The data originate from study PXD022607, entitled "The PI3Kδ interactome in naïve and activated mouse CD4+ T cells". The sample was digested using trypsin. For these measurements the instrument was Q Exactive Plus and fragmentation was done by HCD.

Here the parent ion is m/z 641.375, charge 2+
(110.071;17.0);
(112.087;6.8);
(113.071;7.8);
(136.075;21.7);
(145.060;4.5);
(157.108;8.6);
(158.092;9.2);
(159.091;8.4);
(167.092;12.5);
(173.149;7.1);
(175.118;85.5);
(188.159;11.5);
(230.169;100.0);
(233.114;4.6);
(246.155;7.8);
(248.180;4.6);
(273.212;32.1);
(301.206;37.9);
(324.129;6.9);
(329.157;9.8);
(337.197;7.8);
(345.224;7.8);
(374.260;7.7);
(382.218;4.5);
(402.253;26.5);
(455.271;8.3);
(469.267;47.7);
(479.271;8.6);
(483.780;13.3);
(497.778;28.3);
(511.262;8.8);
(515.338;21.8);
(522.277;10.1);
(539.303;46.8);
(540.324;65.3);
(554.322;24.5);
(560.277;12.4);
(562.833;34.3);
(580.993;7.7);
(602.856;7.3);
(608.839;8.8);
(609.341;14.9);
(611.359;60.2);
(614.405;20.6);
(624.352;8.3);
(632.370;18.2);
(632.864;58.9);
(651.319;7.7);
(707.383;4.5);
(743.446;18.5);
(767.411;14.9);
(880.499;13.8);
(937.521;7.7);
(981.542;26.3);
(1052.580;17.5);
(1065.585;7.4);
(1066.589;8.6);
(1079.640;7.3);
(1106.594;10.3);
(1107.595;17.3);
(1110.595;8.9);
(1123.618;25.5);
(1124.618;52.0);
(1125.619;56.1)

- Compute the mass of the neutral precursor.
  That works out to 1280.735 Da: (m/z − 1.00728) × 2.

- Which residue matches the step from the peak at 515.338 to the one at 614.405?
  Taking the difference yields 99.067, in agreement with valine (V), residue mass 99.068.

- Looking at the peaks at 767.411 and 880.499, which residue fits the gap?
  The two peaks differ by 113.088; this matches leucine or isoleucine (L/I), residue mass 113.084.

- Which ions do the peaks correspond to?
  175.118 → y1 +R
345.224 → y3 +GI
539.303 → y4 +H(+57.02)
767.411 → y6 +VE
880.499 → y7 +L
981.542 → y8 +T
301.206 → b1 +(+229.16)-A
402.253 → b2 +T
515.338 → b3 +L
614.405 → b4 +V
743.446 → b5 +E
937.521 → b6 +H(+57.02)
469.267 → b6++
497.778 → b7++ +G
554.322 → b8++ +I
157.108 → y1-H2O
158.092 → y1-NH3
522.277 → y4-NH3
651.319 → y5-NH3
273.212 → a1
374.260 → a2
632.370 → parent-H2O++
632.864 → parent-NH3++
324.129 → internal EH(+57.02)
110.071 → imm. H
112.087 → imm. R-NH3
230.169 → intact tag

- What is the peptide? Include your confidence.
  (+229.16)-ATLVEH(+57.02)GIR (prob. 90%)